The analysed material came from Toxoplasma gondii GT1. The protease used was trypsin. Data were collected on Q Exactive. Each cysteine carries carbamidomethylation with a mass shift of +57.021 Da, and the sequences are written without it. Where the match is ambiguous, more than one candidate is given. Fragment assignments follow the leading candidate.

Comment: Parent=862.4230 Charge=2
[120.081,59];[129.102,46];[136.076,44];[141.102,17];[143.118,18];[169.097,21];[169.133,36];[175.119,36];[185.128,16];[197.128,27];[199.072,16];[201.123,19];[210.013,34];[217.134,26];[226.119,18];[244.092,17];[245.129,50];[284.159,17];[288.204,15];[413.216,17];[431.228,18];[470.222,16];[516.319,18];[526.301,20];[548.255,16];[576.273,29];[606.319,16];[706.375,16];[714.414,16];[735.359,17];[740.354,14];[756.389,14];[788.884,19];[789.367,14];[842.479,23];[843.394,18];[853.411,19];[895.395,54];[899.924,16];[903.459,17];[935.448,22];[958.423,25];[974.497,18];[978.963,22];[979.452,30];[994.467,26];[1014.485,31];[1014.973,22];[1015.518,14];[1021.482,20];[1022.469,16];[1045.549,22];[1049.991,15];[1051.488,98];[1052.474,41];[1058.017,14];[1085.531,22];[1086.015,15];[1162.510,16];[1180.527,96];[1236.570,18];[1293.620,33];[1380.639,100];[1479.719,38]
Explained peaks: 175.119 y(1), 606.319 y(6), 735.359 y(7), 895.395 y(8), 994.467 y(9), 1051.488 y(10), 1180.527 y(11), 1293.620 y(12), 1380.639 y(13), 1479.719 y(14), 740.354 y(14)^2, 788.884 y(15)^2, 245.129 b(2), 431.228 b(4), 1162.510 y(11)-H2O, 413.216 b(4)-H2O, 526.301 b(5)-H2O, 217.134 a(2), 853.411 parent-H2O^2, 169.133 int. PV-CO, 197.128 int. PV, 201.123 int. SI, 284.159 int. PVS, 120.081 imm(F)
Potential peptides:
  FPVSIEGVCESGSTVR - high
Elemental formula: C73H118N20O26S | Calculated mass: 1722.8247 Da | Bond coverage: 11 of 15 | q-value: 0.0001 | Protein: Uncharacterized protein (TGGT1_203160, S7WAS1) | Species: Toxoplasma gondii | Measured neutral mass: 1722.831 Da | Order taken from the database: S11-V15